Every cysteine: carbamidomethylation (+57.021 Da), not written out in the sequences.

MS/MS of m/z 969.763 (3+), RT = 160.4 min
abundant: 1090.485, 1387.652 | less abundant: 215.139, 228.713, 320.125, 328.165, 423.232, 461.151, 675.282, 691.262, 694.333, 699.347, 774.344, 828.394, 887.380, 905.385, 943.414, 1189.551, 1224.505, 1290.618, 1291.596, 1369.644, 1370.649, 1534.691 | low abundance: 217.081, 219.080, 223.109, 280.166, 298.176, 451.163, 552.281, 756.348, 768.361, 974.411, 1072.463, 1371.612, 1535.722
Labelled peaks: 215.139 -> b2 | 217.081 -> int(SE) | 219.080 -> int(MS) | 280.166 -> int(PTV-H2O) | 298.176 -> int(PTV) | 423.232 -> y3 | 461.151 -> int(SEED) | 552.281 -> y4 | 675.282 -> b6 | 694.333 -> y11++ | 699.347 -> y5 | 756.348 -> b7-H2O | 774.344 -> b7 | 828.394 -> y6 | 887.380 -> b8-H2O | 905.385 -> b8 | 943.414 -> y7 | 974.411 -> b9-H2O | 1072.463 -> y8-H2O | 1090.485 -> y8 | 1189.551 -> y9 | 1224.505 -> b11-H2O | 1290.618 -> y10 | 1369.644 -> y11-H2O | 1370.649 -> y11-NH3 | 1387.652 -> y11
Candidate sequences:
  TLSEEDVMSYSMFPTVFDEFETFR	confident, 99%
Elemental formula: C131H187N27O44S2
Intensity explained: 83%
Bond coverage: 13 of 23
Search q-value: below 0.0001
Protein's organism: Caenorhabditis elegans

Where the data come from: Species of origin: Caenorhabditis elegans. Young adult worms sonicated in PTS buffer; biotinylated proteins enriched on streptavidin agarose; reduced, alkylated, trypsin digested, detergent removed, C18 desalted. Experimental condition: material: whole animals, neuronal proteins labelled by TurboID; genotype: pan-neuronal pkc-1(A160E) gain of function; pan-neuronal TurboID; time: young adult; extract: streptavidin-enriched proteins, total peptides. Digestion was done with trypsin. Precursors were fragmented using HCD; instrument: Q Exactive HF.